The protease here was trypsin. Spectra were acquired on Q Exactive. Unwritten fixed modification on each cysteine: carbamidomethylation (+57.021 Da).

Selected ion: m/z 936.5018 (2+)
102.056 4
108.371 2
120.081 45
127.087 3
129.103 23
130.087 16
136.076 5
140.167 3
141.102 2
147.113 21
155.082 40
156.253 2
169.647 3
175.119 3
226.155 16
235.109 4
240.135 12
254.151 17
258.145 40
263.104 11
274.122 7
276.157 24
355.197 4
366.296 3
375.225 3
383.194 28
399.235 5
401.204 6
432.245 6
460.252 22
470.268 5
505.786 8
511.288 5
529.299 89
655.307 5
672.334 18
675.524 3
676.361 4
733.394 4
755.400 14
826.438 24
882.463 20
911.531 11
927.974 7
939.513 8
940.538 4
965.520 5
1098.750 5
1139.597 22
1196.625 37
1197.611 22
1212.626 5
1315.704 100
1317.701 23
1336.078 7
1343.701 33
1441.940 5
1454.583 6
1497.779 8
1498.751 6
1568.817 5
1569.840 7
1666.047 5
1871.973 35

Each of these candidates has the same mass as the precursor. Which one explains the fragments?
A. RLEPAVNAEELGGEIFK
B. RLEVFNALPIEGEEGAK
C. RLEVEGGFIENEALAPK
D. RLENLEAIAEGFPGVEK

RLENLEAIAEGFPGVEK, labeled D. A count of matched b and y ions gives 2 for A, 2 for B, 2 for C and 17 for D.

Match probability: 0.99
Assignments: {"102.056": "immonium E", "120.081": "immonium F", "127.087": "int. PG-CO", "129.103": "y1-H2O", "130.087": "y1-NH3", "147.113": "y1", "155.082": "int. PG", "254.151": "int. PGV", "258.145": "y2-H2O", "276.157": "y2", "375.225": "y3", "383.194": "int. PGVE", "399.235": "b3", "432.245": "y4", "470.268": "b8++", "505.786": "b9++", "511.288": "y5-H2O", "529.299": "y5", "676.361": "y6", "733.394": "y7", "755.400": "b6", "826.438": "b7", "911.531": "a8", "927.974": "precursor-NH3++", "939.513": "b8", "1139.597": "b10", "1196.625": "b11", "1315.704": "a12", "1343.701": "b12", "1497.779": "b14"}